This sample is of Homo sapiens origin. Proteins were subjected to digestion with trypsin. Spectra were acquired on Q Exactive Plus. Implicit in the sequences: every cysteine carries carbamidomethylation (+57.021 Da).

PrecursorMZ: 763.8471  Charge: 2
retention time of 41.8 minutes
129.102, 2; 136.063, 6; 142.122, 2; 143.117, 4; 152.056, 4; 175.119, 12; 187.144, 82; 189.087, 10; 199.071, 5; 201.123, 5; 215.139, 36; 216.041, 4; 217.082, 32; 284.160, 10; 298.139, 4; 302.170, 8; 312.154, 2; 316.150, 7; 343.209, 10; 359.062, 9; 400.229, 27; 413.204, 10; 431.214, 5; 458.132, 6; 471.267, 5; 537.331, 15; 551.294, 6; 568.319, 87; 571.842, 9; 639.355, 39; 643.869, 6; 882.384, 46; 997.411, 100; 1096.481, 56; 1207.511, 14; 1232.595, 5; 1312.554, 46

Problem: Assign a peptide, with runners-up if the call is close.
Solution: TLSEVDY(ph)APAGPAR
Confidence: firm

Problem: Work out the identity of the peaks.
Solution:
175.119 y1
343.209 y3
400.229 y4
471.267 y5
568.319 y6
639.355 y7
882.384 y8
997.411 y9
1096.481 y10
1312.554 y12
215.139 b2
302.170 b3
431.214 b4
551.294 y6-NH3
1207.511 y11-H2O
284.160 b3-H2O
413.204 b4-H2O
187.144 a2
189.087 internal-SE-CO
199.071 internal-SE-H2O
201.123 internal-LS
217.082 internal-SE
298.139 internal-SEV-H2O
316.150 internal-SEV
359.062 internal-DY(ph)
458.132 internal-VDY(ph)
216.041 Imm-Y(ph)